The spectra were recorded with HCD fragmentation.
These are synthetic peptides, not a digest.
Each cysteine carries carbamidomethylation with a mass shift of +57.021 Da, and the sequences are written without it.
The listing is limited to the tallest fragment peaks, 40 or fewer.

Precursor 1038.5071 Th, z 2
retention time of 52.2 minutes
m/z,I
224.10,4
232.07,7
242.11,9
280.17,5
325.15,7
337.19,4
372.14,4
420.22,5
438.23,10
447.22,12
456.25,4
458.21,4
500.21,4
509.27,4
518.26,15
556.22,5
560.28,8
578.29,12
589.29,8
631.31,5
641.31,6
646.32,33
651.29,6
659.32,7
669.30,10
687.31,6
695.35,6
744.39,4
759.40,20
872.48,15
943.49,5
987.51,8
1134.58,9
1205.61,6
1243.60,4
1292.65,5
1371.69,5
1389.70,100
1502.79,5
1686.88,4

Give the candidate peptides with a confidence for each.
#1 ACTGPSLPSAFDILGAAGQDK (0.99)

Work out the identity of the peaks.
  447.22 y4+
  518.26 y5+
  589.29 y6+
  646.32 y7+
  759.40 y8+
  872.48 y9+
  987.51 y10+
  1134.58 y11+
  1205.61 y12+
  1292.65 y13+
  1389.70 y14+
  695.35 y14++
  1502.79 y15+
  1686.88 y17+
  232.07 b2+
  687.31 b7+
  1371.69 y14-H2O+
  372.14 b4-H2O+
  556.22 b6-H2O+
  669.30 b7-H2O+
  659.32 a7+
  224.10 GPS-H2O internal
  242.11 GPS internal
  631.31 PSAFDI internal

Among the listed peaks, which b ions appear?
b2 and b7.

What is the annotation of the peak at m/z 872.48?
m/z 872.48 = y9+; the last 9 residues (ILGAAGQDK), charge 1+.